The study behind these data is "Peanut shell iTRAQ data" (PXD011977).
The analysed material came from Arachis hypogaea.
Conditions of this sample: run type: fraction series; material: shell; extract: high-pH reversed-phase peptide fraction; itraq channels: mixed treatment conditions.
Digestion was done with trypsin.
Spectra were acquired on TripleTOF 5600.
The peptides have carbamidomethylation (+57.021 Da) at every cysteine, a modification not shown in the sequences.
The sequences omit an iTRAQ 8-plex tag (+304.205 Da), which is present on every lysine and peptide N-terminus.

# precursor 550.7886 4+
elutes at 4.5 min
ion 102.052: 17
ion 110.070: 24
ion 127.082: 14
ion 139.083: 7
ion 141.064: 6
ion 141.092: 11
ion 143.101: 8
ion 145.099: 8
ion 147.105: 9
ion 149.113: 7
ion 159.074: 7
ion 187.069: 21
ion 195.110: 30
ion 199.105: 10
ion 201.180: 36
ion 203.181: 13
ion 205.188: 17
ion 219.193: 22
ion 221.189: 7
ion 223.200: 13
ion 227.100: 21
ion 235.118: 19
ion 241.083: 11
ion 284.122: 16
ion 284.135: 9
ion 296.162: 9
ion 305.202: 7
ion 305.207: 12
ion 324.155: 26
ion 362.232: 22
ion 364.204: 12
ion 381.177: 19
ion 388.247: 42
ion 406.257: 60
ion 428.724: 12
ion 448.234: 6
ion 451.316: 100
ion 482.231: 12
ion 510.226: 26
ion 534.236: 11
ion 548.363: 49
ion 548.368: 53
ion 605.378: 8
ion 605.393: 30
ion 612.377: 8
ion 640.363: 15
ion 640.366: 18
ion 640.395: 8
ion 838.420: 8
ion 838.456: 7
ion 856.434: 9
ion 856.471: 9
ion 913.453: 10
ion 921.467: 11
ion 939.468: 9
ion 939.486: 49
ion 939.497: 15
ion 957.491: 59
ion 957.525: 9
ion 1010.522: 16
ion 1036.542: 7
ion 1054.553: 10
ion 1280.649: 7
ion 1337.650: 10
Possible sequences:
1) TPHSETPPEGEEGPK (99%)
PTMs: only the fixed ones
Elemental formula: C81[13C]14H150N24[15N]2O33
Calculated monoisotopic mass: 2199.1269 Da
Mass error: -0.7 ppm
Share of listed intensity explained: 54%
Bond coverage: 11 of 14
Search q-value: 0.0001
Protein: Lipocalin/cytosolic fatty-acid binding domain-containing protein (Ahy_A01g001344, A0A445EMX2)
Stretches of unproven order: P2-H3, P8-E9
Identified fragments:
* 451.316 = y1
* 548.368 = y2
* 605.393 = y3
* 406.257 = b1
* 640.366 = b3
* 364.204 = b4²⁺
* 856.434 = b5
* 428.724 = b5²⁺
* 957.491 = b6
* 1054.553 = b7
* 1280.649 = b9
* 1337.650 = b10
* 838.420 = b5-H2O
* 939.486 = b6-H2O
* 1036.542 = b7-H2O
* 612.377 = a3
* 187.069 = internal-EG
* 195.110 = internal-PP
* 199.105 = internal-TP
* 227.100 = internal-PE
* 235.118 = internal-PH
* 284.122 = internal-PEG
* 324.155 = internal-PPE
* 381.177 = internal-PPEG
* 110.070 = imm(H)